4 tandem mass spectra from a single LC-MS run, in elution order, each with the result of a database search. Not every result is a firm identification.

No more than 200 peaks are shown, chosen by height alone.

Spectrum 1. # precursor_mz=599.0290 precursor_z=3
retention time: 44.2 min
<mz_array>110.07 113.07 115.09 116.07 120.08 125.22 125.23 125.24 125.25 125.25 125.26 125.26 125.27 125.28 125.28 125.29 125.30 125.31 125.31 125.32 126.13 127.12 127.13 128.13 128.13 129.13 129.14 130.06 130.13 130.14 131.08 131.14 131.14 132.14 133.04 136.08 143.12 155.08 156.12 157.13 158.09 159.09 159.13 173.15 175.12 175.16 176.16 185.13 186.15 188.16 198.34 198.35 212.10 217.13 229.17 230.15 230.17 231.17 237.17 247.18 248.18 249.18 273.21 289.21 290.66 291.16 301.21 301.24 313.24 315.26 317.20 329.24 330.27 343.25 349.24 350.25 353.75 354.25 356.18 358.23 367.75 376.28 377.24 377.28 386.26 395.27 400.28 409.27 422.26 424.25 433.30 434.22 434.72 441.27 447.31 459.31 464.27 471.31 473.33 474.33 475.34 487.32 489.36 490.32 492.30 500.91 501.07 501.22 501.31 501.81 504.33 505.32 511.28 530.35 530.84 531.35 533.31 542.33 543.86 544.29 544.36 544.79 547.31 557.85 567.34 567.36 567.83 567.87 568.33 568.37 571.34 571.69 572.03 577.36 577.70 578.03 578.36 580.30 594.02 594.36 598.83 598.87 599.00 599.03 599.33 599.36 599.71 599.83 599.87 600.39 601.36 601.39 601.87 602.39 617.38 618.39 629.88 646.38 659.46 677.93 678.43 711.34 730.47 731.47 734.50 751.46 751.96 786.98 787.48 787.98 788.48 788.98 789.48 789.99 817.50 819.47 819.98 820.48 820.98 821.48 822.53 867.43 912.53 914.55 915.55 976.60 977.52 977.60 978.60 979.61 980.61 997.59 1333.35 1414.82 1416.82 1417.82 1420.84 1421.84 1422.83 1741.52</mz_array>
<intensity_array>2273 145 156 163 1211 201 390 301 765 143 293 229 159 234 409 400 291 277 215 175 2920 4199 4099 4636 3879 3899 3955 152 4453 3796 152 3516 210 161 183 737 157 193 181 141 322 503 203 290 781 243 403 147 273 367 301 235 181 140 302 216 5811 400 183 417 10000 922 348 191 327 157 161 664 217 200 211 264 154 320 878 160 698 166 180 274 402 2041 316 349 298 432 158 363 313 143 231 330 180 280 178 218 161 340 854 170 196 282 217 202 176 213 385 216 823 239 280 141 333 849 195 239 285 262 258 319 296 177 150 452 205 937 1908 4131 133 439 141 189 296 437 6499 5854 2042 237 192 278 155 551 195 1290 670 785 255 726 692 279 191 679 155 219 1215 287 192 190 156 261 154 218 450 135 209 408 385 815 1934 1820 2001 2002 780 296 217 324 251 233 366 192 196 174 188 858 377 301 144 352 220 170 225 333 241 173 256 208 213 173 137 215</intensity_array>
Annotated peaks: 120.08 (immonium F); 126.13 (reporter); 127.12 (reporter); 127.13 (reporter); 128.13 (reporter); 128.13 (reporter); 129.13 (reporter); 129.14 (reporter); 130.13 (reporter); 130.14 (reporter); 131.14 (reporter); 131.14 (reporter); 132.14 (reporter M+1); 230.17 (whole tag); 231.17 (whole tag M+1); 237.17 (y2++); 349.24 (a1+); 350.25 (a1+ M+1); 367.75 (b2++); 376.28 (y1+); 377.24 (b1+); 377.28 (y1+ M+1); 441.27 (b3++); 473.33 (y2+); 474.33 (y2+ M+1); 530.35 (y3+); 531.35 (y3+ M+1); 533.31 (b5++); 577.70 (parent-CH4SO+++); 578.03 (parent-CH4SO+++ M+1); 578.36 (parent-CH4SO+++ M+2); 599.03 (parent+++); 599.36 (parent+++ M+1); 617.38 (y4+); 618.39 (y4+ M+1); 730.47 (y5+); 731.47 (y5+ M+1); 734.50 (b2+); 817.50 (y6+); 914.55 (y7+); 915.55 (y7+ M+1); 997.59 (y8-CH4SO+)
Putative peptide: (tmt)-FK(tmt)M(ox)PSLSGPK(tmt) (about even) or (tmt)-FK(tmt)M(ox)PSISGPK(tmt) (about even)
I/L variants: identical fragment masses.

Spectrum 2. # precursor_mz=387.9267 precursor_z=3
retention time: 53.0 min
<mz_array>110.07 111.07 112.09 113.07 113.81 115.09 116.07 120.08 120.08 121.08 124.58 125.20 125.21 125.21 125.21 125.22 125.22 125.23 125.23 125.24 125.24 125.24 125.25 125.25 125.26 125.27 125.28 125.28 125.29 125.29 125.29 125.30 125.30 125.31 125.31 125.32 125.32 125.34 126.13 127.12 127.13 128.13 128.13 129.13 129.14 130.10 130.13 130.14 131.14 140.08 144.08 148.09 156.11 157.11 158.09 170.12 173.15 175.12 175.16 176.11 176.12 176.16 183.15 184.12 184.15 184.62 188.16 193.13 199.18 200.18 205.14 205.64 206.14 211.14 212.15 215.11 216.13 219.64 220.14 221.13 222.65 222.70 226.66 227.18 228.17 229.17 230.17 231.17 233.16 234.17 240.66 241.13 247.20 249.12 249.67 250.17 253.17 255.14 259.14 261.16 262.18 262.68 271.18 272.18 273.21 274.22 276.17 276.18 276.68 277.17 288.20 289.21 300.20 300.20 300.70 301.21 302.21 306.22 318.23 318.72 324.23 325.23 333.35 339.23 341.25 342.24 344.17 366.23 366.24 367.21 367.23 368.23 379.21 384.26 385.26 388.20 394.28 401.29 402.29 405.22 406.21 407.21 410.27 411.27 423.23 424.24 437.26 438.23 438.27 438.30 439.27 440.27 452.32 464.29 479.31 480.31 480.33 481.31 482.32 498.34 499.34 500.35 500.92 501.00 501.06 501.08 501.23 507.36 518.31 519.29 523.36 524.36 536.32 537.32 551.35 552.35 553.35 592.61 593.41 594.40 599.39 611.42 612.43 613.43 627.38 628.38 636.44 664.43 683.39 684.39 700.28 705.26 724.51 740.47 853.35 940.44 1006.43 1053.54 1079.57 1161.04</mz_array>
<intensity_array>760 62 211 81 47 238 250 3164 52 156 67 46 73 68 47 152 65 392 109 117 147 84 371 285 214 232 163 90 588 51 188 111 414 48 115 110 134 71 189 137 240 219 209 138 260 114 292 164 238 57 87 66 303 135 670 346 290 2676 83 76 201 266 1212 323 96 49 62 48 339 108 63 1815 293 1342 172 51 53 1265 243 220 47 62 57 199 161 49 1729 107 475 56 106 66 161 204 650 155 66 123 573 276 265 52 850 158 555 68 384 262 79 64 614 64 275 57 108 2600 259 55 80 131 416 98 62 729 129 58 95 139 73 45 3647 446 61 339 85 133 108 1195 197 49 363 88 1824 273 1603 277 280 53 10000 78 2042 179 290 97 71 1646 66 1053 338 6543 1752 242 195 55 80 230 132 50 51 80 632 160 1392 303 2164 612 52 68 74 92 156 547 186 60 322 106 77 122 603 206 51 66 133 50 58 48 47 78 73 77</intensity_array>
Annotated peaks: 110.07 (immonium H); 111.07 (immonium H M+1); 112.09 (immonium R-NH3); 126.13 (reporter); 127.12 (reporter); 127.13 (reporter); 128.13 (reporter); 128.13 (reporter); 129.13 (reporter); 129.14 (reporter); 130.13 (reporter); 130.14 (reporter); 131.14 (reporter); 157.11 (y1-H2O+); 158.09 (y1-NH3+); 175.12 (y1+); 176.12 (y1+ M+1); 183.15 (internal-LP-CO); 184.15 (internal-LP-CO M+1); 199.18 (internal-LL-CO); 200.18 (internal-LL-CO M+1); 211.14 (internal-LP); 212.15 (internal-LP M+1); 219.64 (b2++); 220.14 (b2++ M+1); 227.18 (internal-LL); 230.17 (whole tag); 231.17 (whole tag M+1); 249.67 (y4++); 250.17 (y4++ M+1); 271.18 (y2-NH3+); 272.18 (y2-NH3+ M+1); 273.21 (a1+); 274.22 (a1+ M+1); 276.18 (b3++); 276.68 (b3++ M+1); 288.20 (y2+); 289.21 (y2+ M+1); 301.21 (b1+); 302.21 (b1+ M+1); 306.22 (y5++); 324.23 (internal-LLP); 325.23 (internal-LLP M+1); 384.26 (y3-NH3+); 385.26 (y3-NH3+ M+1); 401.29 (y3+); 402.29 (y3+ M+1); 410.27 (a2+); 411.27 (a2+ M+1); 438.27 (b2+); 439.27 (b2+ M+1); 440.27 (b2+ M+2); 480.33 (y4-H2O+); 498.34 (y4+); 499.34 (y4+ M+1); 500.35 (y4+ M+2); 523.36 (a3+); 524.36 (a3+ M+1); 551.35 (b3+); 552.35 (b3+ M+1); 553.35 (b3+ M+2); 594.40 (y5-NH3+); 611.42 (y5+); 612.43 (y5+ M+1); 613.43 (y5+ M+2); 636.44 (a4+); 664.43 (b4+); 724.51 (y6+)
Putative peptide: (tmt)-AHLLPLLR (almost certain)
Explained intensity: 60%
Bonds covered: 7 of 7
Taxon: Gadus morhua
Residues whose order the peaks leave open: none

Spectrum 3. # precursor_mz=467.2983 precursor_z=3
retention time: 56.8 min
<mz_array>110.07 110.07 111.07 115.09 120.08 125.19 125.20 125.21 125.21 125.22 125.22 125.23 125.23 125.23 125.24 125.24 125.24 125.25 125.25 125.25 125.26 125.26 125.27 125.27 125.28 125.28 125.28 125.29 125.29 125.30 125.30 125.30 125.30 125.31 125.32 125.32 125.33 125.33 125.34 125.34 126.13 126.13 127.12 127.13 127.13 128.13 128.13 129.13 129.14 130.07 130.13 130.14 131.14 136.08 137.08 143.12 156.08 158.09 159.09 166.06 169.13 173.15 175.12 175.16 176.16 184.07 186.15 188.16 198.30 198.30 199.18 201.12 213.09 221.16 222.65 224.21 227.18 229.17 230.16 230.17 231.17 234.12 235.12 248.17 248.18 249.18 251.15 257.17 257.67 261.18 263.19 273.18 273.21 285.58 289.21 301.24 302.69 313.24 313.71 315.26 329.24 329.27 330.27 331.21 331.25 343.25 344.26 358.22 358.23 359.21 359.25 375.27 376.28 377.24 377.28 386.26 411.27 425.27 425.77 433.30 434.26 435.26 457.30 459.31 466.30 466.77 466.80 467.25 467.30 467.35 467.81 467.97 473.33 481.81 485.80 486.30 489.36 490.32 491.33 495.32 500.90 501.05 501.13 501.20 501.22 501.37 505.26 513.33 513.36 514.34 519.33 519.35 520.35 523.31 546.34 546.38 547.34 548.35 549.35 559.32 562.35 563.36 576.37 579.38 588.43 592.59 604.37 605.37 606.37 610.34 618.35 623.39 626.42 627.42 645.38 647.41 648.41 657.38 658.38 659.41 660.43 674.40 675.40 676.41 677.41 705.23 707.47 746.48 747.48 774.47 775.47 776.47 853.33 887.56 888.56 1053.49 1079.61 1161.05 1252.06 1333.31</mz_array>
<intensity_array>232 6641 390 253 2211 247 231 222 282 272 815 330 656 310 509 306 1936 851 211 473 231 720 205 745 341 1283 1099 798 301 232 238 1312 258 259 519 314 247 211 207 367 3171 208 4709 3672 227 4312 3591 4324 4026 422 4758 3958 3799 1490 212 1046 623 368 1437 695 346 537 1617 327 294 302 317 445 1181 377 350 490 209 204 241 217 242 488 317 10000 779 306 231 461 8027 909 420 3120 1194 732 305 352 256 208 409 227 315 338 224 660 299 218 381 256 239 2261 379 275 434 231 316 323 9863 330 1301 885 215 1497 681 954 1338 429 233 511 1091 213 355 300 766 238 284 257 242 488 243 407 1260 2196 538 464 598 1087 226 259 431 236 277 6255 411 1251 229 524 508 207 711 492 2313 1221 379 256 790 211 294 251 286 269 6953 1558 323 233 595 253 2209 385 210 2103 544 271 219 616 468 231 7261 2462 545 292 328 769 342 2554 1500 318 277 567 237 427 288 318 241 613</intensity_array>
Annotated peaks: 110.07 (immonium H); 111.07 (immonium H M+1); 120.08 (immonium F); 126.13 (reporter); 126.13 (reporter); 127.12 (reporter); 127.13 (reporter); 127.13 (reporter); 128.13 (reporter); 128.13 (reporter); 129.13 (reporter); 129.14 (reporter); 130.13 (reporter); 130.14 (reporter); 131.14 (reporter); 230.17 (whole tag); 231.17 (whole tag M+1); 251.15 (internal-IH); 257.17 (y2++); 257.67 (y2++ M+1); 313.71 (y3++); 315.26 (a1+); 343.25 (b1+); 344.26 (b1+ M+1); 359.25 (y1-NH3+); 376.28 (y1+); 377.28 (y1+ M+1); 490.32 (b2+); 491.33 (b2+ M+1); 495.32 (y2-H2O+); 513.33 (y2+); 514.34 (y2+ M+1); 576.37 (a3+); 604.37 (b3+); 605.37 (b3+ M+1); 606.37 (b3+ M+2); 626.42 (y3+); 627.42 (y3+ M+1); 647.41 (a4+); 648.41 (a4+ M+1); 675.40 (b4+); 676.41 (b4+ M+1); 677.41 (b4+ M+2); 746.48 (a5+); 747.48 (a5+ M+1); 774.47 (b5+); 775.47 (b5+ M+1); 776.47 (b5+ M+2); 887.56 (b6+); 888.56 (b6+ M+1)
Putative peptide: (tmt)-LFNAVIHK(tmt) (almost certain)
Explained intensity: 60%
Bonds covered: 7 of 7
Taxon: Gadus morhua
Residues whose order the peaks leave open: none

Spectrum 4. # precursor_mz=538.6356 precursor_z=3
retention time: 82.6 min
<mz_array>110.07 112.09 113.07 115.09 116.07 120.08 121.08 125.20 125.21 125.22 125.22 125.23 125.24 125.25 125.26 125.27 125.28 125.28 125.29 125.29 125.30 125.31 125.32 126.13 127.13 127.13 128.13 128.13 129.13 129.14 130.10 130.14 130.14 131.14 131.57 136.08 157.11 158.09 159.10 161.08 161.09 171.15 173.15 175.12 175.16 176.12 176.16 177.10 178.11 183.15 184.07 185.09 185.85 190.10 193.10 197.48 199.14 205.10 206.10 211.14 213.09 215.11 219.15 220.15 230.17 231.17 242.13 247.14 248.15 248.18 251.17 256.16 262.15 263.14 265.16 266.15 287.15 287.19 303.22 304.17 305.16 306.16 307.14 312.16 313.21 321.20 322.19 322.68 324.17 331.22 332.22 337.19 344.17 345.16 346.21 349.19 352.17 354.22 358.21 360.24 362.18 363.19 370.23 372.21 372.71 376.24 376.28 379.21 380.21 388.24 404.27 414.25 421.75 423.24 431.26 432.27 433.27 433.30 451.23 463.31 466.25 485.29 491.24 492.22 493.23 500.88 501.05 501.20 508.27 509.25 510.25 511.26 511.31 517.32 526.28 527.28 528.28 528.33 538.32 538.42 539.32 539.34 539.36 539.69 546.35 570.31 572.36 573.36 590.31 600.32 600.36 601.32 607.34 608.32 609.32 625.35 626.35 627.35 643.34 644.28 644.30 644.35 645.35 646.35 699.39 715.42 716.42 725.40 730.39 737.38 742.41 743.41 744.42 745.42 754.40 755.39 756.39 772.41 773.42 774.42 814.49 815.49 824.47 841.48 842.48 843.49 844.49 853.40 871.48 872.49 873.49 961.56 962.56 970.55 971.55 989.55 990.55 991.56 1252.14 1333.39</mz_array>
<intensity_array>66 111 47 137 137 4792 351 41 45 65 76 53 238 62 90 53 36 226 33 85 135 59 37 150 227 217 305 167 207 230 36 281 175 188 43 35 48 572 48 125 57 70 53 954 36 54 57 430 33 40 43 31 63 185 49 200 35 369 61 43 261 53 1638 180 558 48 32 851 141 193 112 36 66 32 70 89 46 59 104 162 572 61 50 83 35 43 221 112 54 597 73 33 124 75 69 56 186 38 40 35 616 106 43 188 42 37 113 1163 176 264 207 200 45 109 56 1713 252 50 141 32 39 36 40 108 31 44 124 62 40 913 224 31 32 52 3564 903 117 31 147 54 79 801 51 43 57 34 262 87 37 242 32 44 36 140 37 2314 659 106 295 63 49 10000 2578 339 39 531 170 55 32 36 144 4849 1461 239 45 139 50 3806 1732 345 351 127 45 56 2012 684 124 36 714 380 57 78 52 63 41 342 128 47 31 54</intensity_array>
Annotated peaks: 112.09 (immonium R-NH3); 120.08 (immonium F); 121.08 (immonium F M+1); 126.13 (reporter); 127.13 (reporter); 127.13 (reporter); 128.13 (reporter); 128.13 (reporter); 129.13 (reporter); 129.14 (reporter); 130.14 (reporter); 130.14 (reporter); 131.14 (reporter); 157.11 (y1-H2O+); 158.09 (y1-NH3+); 159.10 (y1-NH3+ M+1); 171.15 (internal-VV-CO); 175.12 (y1+); 176.12 (y1+ M+1); 177.10 (internal-FG-CO); 178.11 (internal-FG-CO M+1); 185.09 (internal-PD-CO); 199.14 (internal-VV); 205.10 (internal-FG); 206.10 (internal-FG M+1); 213.09 (internal-PD); 219.15 (internal-VF-CO); 220.15 (internal-VF-CO M+1); 230.17 (whole tag); 231.17 (whole tag M+1); 247.14 (internal-VF); 248.15 (internal-VF M+1); 303.22 (a1+); 304.17 (internal-VFG); 305.16 (y2-NH3+); 306.16 (y2-NH3+ M+1); 312.16 (internal-PDV); 322.19 (y2+); 331.22 (b1+); 332.22 (b1+ M+1); 346.21 (internal-VVF); 352.17 (internal-FGF); 362.18 (y3-NH3+); 363.19 (y3-NH3+ M+1); 379.21 (y3+); 380.21 (y3+ M+1); 404.27 (a2+); 414.25 (b2-H2O+); 432.27 (b2+); 433.27 (b2+ M+1); 451.23 (internal-FVFG); 508.27 (y4-H2O+); 509.25 (y4-NH3+); 510.25 (y4-NH3+ M+1); 511.26 (y4-NH3+ M+2); 511.31 (b3-H2O+); 526.28 (y4+); 527.28 (y4+ M+1); 528.28 (y4+ M+2); 608.32 (y5-NH3+); 609.32 (y5-NH3+ M+1); 625.35 (y5+); 626.35 (y5+ M+1); 627.35 (y5+ M+2); 644.35 (b4+); 645.35 (b4+ M+1); 646.35 (b4+ M+2); 715.42 (a5+); 716.42 (a5+ M+1); 725.40 (b5-H2O+); 743.41 (b5+); 744.42 (b5+ M+1); 745.42 (b5+ M+2); 755.39 (y6-NH3+); 756.39 (y6-NH3+ M+1); 772.41 (y6+); 773.42 (y6+ M+1); 774.42 (y6+ M+2); 814.49 (a6+); 815.49 (a6+ M+1); 824.47 (b6-H2O+); 842.48 (b6+); 843.49 (b6+ M+1); 844.49 (b6+ M+2); 871.48 (y7+); 872.49 (y7+ M+1); 873.49 (y7+ M+2); 961.56 (a7+); 962.56 (a7+ M+1); 970.55 (y8+); 971.55 (y8+ M+1); 989.55 (b7+); 990.55 (b7+ M+1); 991.56 (b7+ M+2)
Putative peptide: (tmt)-TTPDVVFVFGFR (almost certain)
Explained intensity: 88%
Bonds covered: 10 of 11
Taxon: Gadus morhua
Residues whose order the peaks leave open: P3-D4

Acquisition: The sample derives from Gadus morhua. Juvenile male Atlantic cod were injected with the Ppar agonists WY-14,643 or GW501516 at low and high dose, or with solvent control. Liver proteomics with TMT 10-plex labelling was used to study effects on lipid metabolism. The peptides come from proteins digested with trypsin. Instrument: Q Exactive, HCD.